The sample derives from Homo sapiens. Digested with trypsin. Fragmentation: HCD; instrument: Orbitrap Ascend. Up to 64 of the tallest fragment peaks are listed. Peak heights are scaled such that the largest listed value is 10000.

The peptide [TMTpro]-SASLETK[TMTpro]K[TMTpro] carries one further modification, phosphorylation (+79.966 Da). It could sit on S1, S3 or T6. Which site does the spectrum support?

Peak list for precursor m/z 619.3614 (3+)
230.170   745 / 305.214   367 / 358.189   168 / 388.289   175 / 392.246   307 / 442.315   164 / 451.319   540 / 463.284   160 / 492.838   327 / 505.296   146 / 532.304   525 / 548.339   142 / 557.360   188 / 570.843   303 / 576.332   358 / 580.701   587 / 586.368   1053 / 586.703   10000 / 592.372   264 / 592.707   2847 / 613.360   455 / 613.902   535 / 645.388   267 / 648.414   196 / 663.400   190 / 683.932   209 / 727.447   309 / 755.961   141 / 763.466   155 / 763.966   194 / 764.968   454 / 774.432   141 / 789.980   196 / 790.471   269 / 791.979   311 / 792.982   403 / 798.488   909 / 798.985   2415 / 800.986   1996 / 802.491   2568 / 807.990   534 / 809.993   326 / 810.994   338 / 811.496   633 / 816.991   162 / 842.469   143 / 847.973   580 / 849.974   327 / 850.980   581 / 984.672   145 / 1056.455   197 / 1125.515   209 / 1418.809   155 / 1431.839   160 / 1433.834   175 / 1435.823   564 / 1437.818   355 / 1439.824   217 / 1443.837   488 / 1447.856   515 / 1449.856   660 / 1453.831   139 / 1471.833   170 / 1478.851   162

The modified site is S3, giving [TMTpro]-SAS[Phospho]LETK[TMTpro]K[TMTpro]. The assignment to S3 agrees with b1 at 392.246 and b2 at 463.284, while the assignment to S1 does not. Putting the modification on S3 matches y3++ at 492.838, y4++ at 557.360 and y5++ at 613.902; putting it on T6 does not.

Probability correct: 0.99
Peaks accounted for:
451.319 y1 +K[TMTpro]
442.315 y2++ +K[TMTpro]
984.672 y3 +T
492.838 y3++
557.360 y4++ +E
613.902 y5++ +L
392.246 b1 +[TMTpro]-S
463.284 b2 +A
648.414 y6-H3PO4++
683.932 y7-H3PO4++
532.304 b3-H3PO4
645.388 b4-H3PO4
774.432 b5-H3PO4
586.703 p-H3PO4+++
613.360 p-H2O+++
663.400 ETK[TMTpro] internal
305.214 whole tag